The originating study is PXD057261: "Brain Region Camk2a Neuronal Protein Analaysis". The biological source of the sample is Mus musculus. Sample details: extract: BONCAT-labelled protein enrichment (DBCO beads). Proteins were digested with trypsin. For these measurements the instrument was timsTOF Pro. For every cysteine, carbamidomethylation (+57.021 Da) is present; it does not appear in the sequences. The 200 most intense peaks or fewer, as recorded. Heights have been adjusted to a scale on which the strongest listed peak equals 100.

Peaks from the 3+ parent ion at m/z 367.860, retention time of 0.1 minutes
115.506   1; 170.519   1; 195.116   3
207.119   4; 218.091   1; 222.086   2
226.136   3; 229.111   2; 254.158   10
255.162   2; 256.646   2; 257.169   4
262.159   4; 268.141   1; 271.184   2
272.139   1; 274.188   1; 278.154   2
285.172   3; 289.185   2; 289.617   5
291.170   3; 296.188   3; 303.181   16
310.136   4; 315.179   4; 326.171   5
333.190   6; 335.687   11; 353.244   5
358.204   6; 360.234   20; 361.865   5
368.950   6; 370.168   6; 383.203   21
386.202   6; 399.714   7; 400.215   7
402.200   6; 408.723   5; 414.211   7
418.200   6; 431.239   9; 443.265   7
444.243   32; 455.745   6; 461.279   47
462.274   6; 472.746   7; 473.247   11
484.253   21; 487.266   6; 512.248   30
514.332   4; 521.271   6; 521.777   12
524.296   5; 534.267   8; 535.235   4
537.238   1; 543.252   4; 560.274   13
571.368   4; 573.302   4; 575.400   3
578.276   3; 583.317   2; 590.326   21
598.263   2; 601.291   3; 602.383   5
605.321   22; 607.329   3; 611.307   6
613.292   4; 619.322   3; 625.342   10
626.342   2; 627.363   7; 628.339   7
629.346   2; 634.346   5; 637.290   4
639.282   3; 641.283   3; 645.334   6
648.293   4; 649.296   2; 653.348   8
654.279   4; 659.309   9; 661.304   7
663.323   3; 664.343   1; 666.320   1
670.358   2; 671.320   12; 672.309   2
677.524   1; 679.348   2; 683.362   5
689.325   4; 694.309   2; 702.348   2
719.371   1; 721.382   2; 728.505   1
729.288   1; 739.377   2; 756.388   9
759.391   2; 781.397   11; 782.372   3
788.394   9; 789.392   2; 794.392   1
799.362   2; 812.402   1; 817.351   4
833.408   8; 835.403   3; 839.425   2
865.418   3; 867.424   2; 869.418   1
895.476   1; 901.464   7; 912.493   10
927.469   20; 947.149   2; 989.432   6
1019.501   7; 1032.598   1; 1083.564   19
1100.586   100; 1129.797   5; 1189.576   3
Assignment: RPEEETGRK
Estimated confidence: near certain, 99%
Modified residues: none
Calculated monoisotopic mass: 1100.5574 Da
Explained intensity: 24%
Source protein: Serine/threonine-protein kinase MARK2 (Mark2, Q05512)
Protein positions: 435-443
Taxon: Mus musculus
Measured neutral mass: 1100.558 Da
Explained peaks: b2 (254.158); b2 13C (255.162); internal TGR (315.179); y3 (360.234); b3 (383.203); y4-H2O (443.265); y4 (461.279); a4 (484.253); b4 (512.248); y5-NH3 (573.302); y5 (590.326); a5 (613.292); b5 (641.283); y6-NH3 (702.348); y6 (719.371); b7 (799.362); y8-H2O (927.469)